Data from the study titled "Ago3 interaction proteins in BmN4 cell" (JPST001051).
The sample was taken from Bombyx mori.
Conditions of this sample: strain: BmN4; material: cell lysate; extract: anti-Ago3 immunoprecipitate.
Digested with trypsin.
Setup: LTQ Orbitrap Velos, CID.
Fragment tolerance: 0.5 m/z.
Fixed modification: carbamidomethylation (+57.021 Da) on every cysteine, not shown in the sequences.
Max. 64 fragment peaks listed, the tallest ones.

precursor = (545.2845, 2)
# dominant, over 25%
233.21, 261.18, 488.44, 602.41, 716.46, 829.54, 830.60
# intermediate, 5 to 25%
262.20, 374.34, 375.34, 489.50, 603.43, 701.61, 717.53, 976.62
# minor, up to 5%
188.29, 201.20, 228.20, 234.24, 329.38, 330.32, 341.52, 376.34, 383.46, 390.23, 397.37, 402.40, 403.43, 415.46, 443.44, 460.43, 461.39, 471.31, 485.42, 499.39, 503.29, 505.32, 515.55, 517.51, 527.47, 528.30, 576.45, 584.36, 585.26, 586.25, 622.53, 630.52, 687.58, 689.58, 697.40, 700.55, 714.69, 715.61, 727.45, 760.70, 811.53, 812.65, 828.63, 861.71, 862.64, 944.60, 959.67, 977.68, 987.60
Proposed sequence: IFLNPENDK, near certain, 99%
Calculated monoisotopic mass: 1088.5502 Da
Precursor mass error: +3.9 ppm
Bonds covered: 6 of 8
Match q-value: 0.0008
Taxon: Bombyx mori
Observed mass: 1088.554 Da
Residues the ladder does not order: N7-K9
Explained peaks: 376.34 [y3 +NDK], 505.32 [y4 +E], 602.41 [y5 +P], 716.46 [y6 +N], 829.54 [y7 +L], 976.62 [y8 +F], 261.18 [b2 +IF], 374.34 [b3 +L], 488.44 [b4 +N], 959.67 [y8-NH3], 233.21 [a2], 460.43 [a4], 489.50 [b4 13C], 603.43 [y5 13C], 717.53 [y6 13C], 830.60 [y7 13C], 977.68 [y8 13C]